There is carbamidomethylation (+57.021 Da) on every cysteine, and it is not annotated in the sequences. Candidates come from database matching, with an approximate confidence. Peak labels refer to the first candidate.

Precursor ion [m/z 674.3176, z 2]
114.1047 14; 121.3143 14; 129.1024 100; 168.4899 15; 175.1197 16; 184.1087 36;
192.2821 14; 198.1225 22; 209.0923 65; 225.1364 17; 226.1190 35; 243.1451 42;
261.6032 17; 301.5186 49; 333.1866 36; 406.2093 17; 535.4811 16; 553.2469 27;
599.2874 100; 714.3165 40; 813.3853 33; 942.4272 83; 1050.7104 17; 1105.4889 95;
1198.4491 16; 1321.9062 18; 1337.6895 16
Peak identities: 175.1197 -> y_1 +R; 333.1866 -> y_3 +TG; 599.2874 -> y_5 +HE; 714.3165 -> y_6 +D; 813.3853 -> y_7 +V; 942.4272 -> y_8 +E; 1105.4889 -> y_9 +Y; 553.2469 -> y_9(2+); 243.1451 -> b_2 +NK; 406.2093 -> b_3 +Y; 225.1364 -> b_2-18; 226.1190 -> b_2-17
Interpretation: NKYEVDHETGR
P(correct): 0.99
Mods: none
Elemental formula: C56H86N18O21
Monoisotopic mass: 1346.6215 Da
Precursor mass error: -0.6 ppm
Intensity explained: 56%
Backbone bonds with an ion: 7 of 10
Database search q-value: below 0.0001
Protein's organism: Streptomyces peucetius
Stretches of unproven order: N1-K2, H7-E8, T9-G10

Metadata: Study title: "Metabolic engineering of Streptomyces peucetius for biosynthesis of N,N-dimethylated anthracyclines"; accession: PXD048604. The biological source of the sample is Streptomyces peucetius subsp. caesius. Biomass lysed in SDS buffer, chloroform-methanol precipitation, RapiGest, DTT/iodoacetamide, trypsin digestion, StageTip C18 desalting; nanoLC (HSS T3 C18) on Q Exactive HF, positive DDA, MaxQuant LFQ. Digestion enzyme: trypsin. The fragmentation method was HCD, and the measurements were made on Q Exactive HF.